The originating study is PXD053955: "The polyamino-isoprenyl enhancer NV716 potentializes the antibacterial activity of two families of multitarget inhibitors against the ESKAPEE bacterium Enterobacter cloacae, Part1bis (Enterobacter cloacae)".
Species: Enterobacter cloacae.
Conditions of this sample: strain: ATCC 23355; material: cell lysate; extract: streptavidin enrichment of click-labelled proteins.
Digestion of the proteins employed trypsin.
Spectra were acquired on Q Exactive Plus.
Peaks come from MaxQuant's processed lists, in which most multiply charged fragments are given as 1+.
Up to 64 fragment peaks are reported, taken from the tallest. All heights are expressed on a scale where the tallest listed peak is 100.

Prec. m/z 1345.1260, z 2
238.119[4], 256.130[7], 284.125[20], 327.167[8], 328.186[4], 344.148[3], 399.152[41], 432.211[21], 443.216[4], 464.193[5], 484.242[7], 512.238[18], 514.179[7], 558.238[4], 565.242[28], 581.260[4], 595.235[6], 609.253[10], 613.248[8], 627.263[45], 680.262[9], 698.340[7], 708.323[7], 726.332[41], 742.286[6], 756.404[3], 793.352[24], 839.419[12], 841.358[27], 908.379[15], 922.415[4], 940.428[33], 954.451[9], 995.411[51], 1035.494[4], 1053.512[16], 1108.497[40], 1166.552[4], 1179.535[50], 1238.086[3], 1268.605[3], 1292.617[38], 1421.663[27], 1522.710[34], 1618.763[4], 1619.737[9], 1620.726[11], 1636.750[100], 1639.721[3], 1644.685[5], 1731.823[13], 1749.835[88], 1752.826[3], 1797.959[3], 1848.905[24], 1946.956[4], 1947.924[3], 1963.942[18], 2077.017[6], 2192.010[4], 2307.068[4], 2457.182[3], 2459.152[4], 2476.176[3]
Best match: VDPADDIDVINTELALSDLDTC(cam)ER - 99%
Mods: carbamidomethylation on C22; Molecular formula: C111H181N29O46S; Calculated mass: 2688.2436 Da; Precursor error: -2.3 ppm; Explained intensity: 85%; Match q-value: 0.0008; Observed mass: 2688.237 Da; Order taken from the database: V1-D2, P3-A4, C22-R24
Explained peaks: 284.125 [int. DPA]; 328.186 [int. IDV]; 344.148 [int. DDI]; 399.152 [int. DPAD]; 443.216 [int. DIDV]; 464.193 [y3]; 512.238 [int. PADDI]; 565.242 [y4]; 595.235 [b6-18]; 613.248 [b6]; 627.263 [int. PADDID]; 680.262 [y5]; 698.340 [a7]; 708.323 [b7-18]; 726.332 [b7]; 793.352 [y6]; 841.358 [b8]; 908.379 [y7]; 922.415 [b9-18]; 940.428 [b9]; 995.411 [y8]; 1035.494 [b10-18]; 1053.512 [b10]; 1108.497 [y9]; 1179.535 [y10]; 1238.086 [y22^2]; 1268.605 [b12]; 1292.617 [y11]; 1421.663 [y12]; 1522.710 [y13]; 1619.737 [y14-17]; 1636.750 [y14]; 1731.823 [y15-18]; 1749.835 [y15]; 1848.905 [y16]; 1963.942 [y17]; 2077.017 [y18]; 2307.068 [y20]